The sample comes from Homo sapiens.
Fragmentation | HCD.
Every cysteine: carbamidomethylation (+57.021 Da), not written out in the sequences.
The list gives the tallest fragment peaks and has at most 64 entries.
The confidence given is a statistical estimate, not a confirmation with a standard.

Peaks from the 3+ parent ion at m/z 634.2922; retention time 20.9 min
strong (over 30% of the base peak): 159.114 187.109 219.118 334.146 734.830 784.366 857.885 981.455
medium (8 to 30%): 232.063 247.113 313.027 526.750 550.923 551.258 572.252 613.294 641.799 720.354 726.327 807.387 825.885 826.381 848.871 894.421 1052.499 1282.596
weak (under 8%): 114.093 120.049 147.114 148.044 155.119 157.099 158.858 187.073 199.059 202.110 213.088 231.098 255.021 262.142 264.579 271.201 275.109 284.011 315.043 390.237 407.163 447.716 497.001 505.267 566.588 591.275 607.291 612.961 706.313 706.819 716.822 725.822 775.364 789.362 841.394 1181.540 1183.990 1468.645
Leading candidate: SVM(ox)VGETEASSSSQDKDK, probability 0.99
PTMs: oxidation on M3; Formula: C74H125N21O35S; Share of listed intensity explained: 84%; Cleavages seen: 15 of 17; Protein match: Serine/threonine-protein phosphatase 4 regulatory subunit 2 (PPP4R2, Q9NY27); Location: 270-287; Taxon: Homo sapiens; Neutral mass: 1899.855 Da
Fragment ions:
159.11: a2
734.83: y14^2
857.89: y16^2
784.37: y15^2
981.46: y9
219.12: int. VM(ox)-CO
334.15: b3
187.11: b2
1052.50: y10
247.11: int. VM(ox)
826.38: y16-CH4SO^2 isotope
894.42: y8
641.80: y12^2
807.39: y7
825.89: y16-CH4SO^2
720.35: y6
1282.60: y12
726.33: y14-NH3^2
526.75: y10^2
848.87: y16-H2O^2
613.29: p-CH4SO^3 isotope
612.96: p-CH4SO^3
706.82: y13^2 isotope
1468.65: y14
725.82: y14-H2O^2
775.36: y15-H2O^2
262.14: y2
187.07: int. GE
390.24: y3
1181.54: y11
706.31: y13^2
505.27: y4
447.72: y8^2
591.28: y11^2
213.09: int. ET-H2O
147.11: y1
231.10: int. ET
157.10: int. VG